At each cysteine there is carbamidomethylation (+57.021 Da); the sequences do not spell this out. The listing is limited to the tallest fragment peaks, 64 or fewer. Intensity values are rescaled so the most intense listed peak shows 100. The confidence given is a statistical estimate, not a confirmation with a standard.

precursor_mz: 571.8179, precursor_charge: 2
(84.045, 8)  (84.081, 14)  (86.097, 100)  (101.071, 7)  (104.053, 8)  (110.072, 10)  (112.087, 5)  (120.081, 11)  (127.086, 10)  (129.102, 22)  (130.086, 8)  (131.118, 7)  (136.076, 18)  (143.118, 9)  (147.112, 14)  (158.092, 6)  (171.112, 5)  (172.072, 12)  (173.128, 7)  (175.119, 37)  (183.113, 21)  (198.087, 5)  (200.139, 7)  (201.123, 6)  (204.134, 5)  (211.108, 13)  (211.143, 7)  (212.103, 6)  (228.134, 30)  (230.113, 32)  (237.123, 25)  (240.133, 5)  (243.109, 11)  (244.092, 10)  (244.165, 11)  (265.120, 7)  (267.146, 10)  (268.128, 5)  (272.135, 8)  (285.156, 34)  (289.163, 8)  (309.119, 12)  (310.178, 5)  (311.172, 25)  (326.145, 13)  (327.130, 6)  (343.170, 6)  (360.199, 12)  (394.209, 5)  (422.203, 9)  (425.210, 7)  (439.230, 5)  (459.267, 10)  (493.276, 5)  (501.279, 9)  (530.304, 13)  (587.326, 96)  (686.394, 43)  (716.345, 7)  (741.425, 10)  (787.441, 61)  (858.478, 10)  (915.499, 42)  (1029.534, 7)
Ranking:
1. LNGATVGAVANR [almost certain]
Calculated mass: 1141.6204 Da | Precursor error: +0.8 ppm | Explained intensity: 67% | Observed mass: 1141.621 Da | Residues the ladder does not order: none
Interpreted peaks: 175.119 is y1 | 289.163 is y2 | 360.199 is y3 | 459.267 is y4 | 530.304 is y5 | 587.326 is y6 | 686.394 is y7 | 787.441 is y8 | 858.478 is y9 | 915.499 is y10 | 1029.534 is y11 | 228.134 is b2 | 285.156 is b3 | 158.092 is y1-NH3 | 272.135 is y2-NH3 | 343.170 is y3-NH3 | 211.108 is b2-NH3 | 267.146 is b3-H2O | 268.128 is b3-NH3 | 439.230 is b5-H2O | 200.139 is a2 | 143.118 is internal AV-CO | 171.112 is internal AV | 172.072 is internal NG | 173.128 is internal TV-CO | 183.113 is internal TV-H2O | 201.123 is internal TV | 212.103 is internal GAT-H2O | 230.113 is internal GAT | 243.109 is internal NGA | 86.097 is imm(L/I) | 112.087 is imm(R-NH3)

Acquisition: Conditions of this sample: organism: human gut metagenome; material: feces. The sample was digested using trypsin. MS instrument: Q Exactive HF.